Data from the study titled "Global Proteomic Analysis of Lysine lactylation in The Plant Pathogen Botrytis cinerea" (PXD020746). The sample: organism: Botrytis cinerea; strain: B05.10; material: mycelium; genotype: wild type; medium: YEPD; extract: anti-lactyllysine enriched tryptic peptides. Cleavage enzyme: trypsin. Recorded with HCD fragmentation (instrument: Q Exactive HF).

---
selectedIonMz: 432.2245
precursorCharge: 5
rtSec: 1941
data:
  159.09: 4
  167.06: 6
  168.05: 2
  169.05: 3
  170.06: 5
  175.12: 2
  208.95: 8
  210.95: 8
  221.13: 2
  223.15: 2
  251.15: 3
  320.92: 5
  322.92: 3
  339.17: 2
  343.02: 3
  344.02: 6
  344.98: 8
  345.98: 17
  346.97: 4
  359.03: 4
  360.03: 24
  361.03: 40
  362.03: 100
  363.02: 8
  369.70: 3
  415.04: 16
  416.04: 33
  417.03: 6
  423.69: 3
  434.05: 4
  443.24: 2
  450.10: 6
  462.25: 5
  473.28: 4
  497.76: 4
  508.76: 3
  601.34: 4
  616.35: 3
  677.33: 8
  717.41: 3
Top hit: HLLGLHHDAFMFHQANLR (fairly high)
Molecular formula: C98H145N31O23S
Precursor mass error: +0.5 ppm
Matched intensity: 9%
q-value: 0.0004
Order not shown by the fragments: H1-L2, L3-D8, A15-L17
Peaks accounted for: {"462.25": "b8^2", "497.76": "b9^2", "601.34": "y5", "473.28": "y4", "369.70": "y6^2", "251.15": "b2", "508.76": "y8^2", "175.12": "y1", "223.15": "a2", "443.24": "y7^2"}